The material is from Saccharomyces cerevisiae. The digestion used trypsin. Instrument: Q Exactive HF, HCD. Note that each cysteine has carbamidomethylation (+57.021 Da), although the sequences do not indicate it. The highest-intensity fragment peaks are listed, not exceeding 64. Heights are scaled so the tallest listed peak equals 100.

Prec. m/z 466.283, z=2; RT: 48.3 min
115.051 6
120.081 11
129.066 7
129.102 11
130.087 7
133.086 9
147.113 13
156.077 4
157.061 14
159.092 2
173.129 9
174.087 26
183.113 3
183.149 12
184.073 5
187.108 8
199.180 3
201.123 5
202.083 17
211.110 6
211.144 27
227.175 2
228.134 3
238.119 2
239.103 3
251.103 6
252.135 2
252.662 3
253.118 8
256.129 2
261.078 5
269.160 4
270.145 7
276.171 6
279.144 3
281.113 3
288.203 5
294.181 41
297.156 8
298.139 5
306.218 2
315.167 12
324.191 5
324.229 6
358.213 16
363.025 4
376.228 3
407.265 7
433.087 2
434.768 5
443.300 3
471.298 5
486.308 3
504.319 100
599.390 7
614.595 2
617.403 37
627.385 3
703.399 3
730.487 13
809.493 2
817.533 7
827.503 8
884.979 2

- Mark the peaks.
  120.081: imm(F), 129.102: y1-H2O, 130.087: y1-NH3, 147.113: y1, 173.129: int(SL-CO), 174.087: a2, 183.113: int(SL-H2O), 183.149: int(LP-CO), 184.073: b2-H2O, 199.180: int(LL-CO), 201.123: int(SL), 202.083: b2, 211.144: int(LP), 227.175: int(LL), 252.662: y4++, 276.171: y2-H2O, 294.181: y2, 297.156: b3-H2O, 298.139: b3-NH3, 315.167: b3, 324.229: int(LLP), 358.213: int(PLF), 407.265: y3, 471.298: int(LPLF), 486.308: y4-H2O, 504.319: y4, 617.403: y5, 730.487: y6

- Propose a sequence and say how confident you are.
  NSLLPLFK
Certainty: 99%

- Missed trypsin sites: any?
  It has none.

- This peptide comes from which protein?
  Histone demethylase JHD2 (JHD2, P47156), residues 397 to 404.